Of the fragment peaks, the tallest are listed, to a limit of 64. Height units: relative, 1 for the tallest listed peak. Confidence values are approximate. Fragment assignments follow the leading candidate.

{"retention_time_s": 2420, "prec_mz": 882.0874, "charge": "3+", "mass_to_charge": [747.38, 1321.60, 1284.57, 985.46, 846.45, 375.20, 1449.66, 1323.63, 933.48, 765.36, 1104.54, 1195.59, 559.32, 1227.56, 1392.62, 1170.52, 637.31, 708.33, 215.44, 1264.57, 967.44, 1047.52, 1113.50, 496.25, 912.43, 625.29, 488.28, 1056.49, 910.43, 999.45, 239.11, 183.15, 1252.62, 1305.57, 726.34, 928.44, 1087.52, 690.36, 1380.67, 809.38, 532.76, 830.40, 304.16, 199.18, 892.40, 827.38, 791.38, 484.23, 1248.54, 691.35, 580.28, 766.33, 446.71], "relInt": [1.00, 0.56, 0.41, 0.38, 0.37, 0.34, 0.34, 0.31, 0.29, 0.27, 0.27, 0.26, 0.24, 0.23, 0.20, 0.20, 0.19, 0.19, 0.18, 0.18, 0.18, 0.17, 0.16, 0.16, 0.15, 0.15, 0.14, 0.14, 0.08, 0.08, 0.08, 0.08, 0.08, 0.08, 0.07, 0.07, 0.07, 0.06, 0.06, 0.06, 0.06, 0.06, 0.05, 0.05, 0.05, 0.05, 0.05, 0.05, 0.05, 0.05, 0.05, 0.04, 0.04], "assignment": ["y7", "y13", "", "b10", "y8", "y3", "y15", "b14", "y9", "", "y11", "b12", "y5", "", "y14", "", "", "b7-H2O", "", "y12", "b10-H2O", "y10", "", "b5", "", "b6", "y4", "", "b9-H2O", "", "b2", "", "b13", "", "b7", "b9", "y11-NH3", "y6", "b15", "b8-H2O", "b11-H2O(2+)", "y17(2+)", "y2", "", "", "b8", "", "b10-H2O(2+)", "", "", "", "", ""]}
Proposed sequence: HTTGVETTTGPLGAGC(cam)GNSVGMAIAER
Conf.: 99%
Modified residues: carbamidomethylation on C16
Monoisotopic mass: 2643.2381 Da
Precursor error: +0.9 ppm
Intensity explained: 72%
Backbone bonds with an ion: 21 of 26
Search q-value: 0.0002
Precursor neutral mass: 2643.240 Da
Residues the ladder does not order: H1-T2, T3-V5, P11-L12, E26-R27

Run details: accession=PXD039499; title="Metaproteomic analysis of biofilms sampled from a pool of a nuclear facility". Bead-beating extraction, short SDS-PAGE band, reduction and alkylation, trypsin digestion; nanoLC on C18, 60 min gradient, Q Exactive HF data-dependent top20. Digest: trypsin. Data were collected on Q Exactive HF.